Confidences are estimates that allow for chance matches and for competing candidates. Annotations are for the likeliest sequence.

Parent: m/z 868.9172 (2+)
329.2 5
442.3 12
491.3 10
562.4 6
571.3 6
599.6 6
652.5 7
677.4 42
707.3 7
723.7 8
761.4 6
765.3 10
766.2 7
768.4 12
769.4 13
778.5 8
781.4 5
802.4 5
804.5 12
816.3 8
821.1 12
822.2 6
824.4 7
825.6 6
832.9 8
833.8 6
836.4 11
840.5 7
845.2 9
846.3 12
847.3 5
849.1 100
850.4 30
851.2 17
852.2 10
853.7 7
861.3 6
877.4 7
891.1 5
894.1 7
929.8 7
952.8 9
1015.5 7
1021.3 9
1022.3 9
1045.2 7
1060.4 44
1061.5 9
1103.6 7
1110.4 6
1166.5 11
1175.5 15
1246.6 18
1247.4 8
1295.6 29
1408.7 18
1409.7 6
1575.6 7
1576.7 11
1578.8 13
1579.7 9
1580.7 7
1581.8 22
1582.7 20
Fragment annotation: y3 +PGR (329.2) | y4 +I (442.3) | y5 +E (571.3) | y9 (1060.4) | y10 +D (1175.5) | y11 +A (1246.6) | b1 +(tmtpro)-W (491.3) | b2 +A (562.4) | b3 +D (677.4) | b5 +AE (877.4) | b7 +C(cam)E (1166.5) | b8 +E (1295.6) | b9 +I (1408.7) | y9+i (1061.5) | y11+i (1247.4) | b9+i (1409.7)
Candidates: {"(tmtpro)-WADAEC(cam)EEIPGR": "very strong"}
Calculated mass: 1735.8160 Da; Bonds covered: 7 of 11; Source protein: Tumor necrosis factor receptor superfamily member 16 (NGFR, P08138); Protein's organism: Homo sapiens

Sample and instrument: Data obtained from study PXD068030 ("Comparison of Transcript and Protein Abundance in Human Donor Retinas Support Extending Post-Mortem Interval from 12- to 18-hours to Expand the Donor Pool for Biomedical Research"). The sample was obtained from Homo sapiens. Experimental condition: material: retina (macular punch inferior to fovea); mixed in multiplex: post-mortem interval 12 h and 18 h, 7 donors; fraction: high pH fraction 17% acetonitrile. Enzyme used for proteolysis: trypsin. Instrument = Orbitrap Eclipse; fragmentation = CID. Fragment m/z values are accurate only to about 0.5.